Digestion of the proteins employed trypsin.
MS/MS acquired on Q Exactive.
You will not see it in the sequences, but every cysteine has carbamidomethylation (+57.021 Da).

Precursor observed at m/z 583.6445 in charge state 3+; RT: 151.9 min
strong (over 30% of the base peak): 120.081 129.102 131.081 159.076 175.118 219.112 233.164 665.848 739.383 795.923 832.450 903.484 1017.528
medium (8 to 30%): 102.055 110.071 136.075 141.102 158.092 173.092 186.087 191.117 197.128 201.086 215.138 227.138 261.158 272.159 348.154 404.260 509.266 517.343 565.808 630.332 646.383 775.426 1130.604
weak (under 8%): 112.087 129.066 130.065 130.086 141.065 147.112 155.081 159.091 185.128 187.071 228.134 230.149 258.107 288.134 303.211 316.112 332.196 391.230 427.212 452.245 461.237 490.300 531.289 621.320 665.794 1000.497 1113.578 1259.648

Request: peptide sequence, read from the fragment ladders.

Precursor (3+) at m/z 583.6445: neutral mass 1747.912 Da.

In the y series, reading runs from the C-terminus and begins at water plus a proton (19.018):
y1 175.118: +156.100 = R
y2 303.211: +128.093 = K
y3 404.260: +101.049 = T
y4 517.343: +113.083 = L/I
y5 646.383: +129.040 = E
y6 775.426: +129.043 = E
y7 832.450: +57.024 = G
y8 903.484: +71.034 = A
y9 1017.528: +114.044 = N
y10 1130.604: +113.076 = L/I
y11 1259.648: +129.044 = E
From the last y ion to the intact peptide (MH+): 489.27 = a gap, not read here

b series, reading in from the N-terminus, initial value a proton (1.007):
b2 159.076: +158.069 = a gap that fits A + S, or G + T (order open)
b3 272.159: +113.083 = L/I

Across the two ladders, b 272.159 to the complement of y 1259.648: 218.12 = a gap that fits A + F (order open)

These steps get as far as [gap 158.069]L[gap 218.12]ELNAGEELTKR, leaving the gaps open. I and L are not distinguished.

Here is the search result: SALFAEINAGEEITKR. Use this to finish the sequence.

- SA: calculated 158.069, observed 158.069
- FA: calculated 218.106, observed 218.12
The peptide's calculated mass is 1747.910 Da.

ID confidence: 99%
Peak annotations:
102.06,imm E
112.09,imm R-NH3
120.08,imm F
129.07,int. AG
131.08,a2
141.07,b2-H2O
158.09,y1-NH3
159.08,b2
173.09,int. AE-CO
175.12,y1
185.13,int. AL
186.09,int. NA
187.07,int. GE
191.12,int. FA-CO
197.13,int. IT-H2O
201.09,int. AE
215.14,int. IT
219.11,int. FA
228.13,int. IN
230.15,int. TK
233.16,int. LF-CO
258.11,int. AGE
261.16,int. LF
272.16,b3
303.21,y2
316.11,int. GEE
332.20,int. ALF
348.15,int. FAE
404.26,y3
452.25,y8^2+
461.24,int. LFAE
509.27,y9^2+
517.34,y4
565.81,y10^2+
621.32,y11-H2O^2+
630.33,y11^2+
646.38,y5
665.85,y12^2+
739.38,y13^2+
775.43,y6
795.92,y14^2+
832.45,y7
903.48,y8
1000.50,y9-NH3
1017.53,y9
1113.58,y10-NH3
1130.60,y10
1259.65,y11